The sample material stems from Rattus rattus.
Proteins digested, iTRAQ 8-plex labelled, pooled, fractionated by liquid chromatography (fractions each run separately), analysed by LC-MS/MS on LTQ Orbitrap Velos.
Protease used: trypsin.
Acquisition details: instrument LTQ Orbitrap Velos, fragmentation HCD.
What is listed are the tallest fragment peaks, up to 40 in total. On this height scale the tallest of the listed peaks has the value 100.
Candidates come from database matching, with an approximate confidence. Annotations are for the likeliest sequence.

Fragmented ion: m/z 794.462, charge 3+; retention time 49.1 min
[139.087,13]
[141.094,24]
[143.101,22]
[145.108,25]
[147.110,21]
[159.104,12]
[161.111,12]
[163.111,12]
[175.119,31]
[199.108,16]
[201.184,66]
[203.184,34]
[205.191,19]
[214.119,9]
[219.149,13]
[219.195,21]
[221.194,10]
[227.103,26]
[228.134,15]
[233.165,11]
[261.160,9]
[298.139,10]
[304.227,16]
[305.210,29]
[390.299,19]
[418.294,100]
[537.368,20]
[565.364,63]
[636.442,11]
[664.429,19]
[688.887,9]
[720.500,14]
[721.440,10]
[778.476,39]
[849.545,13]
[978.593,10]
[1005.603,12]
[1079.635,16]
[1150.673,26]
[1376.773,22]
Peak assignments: 175.119 y1 | 720.500 y3 | 849.545 y4 | 978.593 y5 | 1079.635 y6 | 1150.673 y7 | 1376.773 y9 | 688.887 y9²⁺ | 418.294 b1 | 565.364 b2 | 664.429 b3 | 778.476 b5 | 1005.603 b7 | 390.299 a1 | 537.368 a2 | 636.442 a3 | 199.108 internal-PE-CO | 214.119 internal-VGG | 227.103 internal-PE | 228.134 internal-LN | 298.139 internal-PEA | 305.210 whole tag
Peptide matches:
1) [+304.2054]-IFVGGLNPEATEEK[+304.2054]IR (0.99)
Calculated monoisotopic mass: 2380.3576 Da | Explained intensity: 60% | Cleavages seen: 11 of 15 | Order not fixed by the main ion series: L6-N7, P8-E9, K14-I15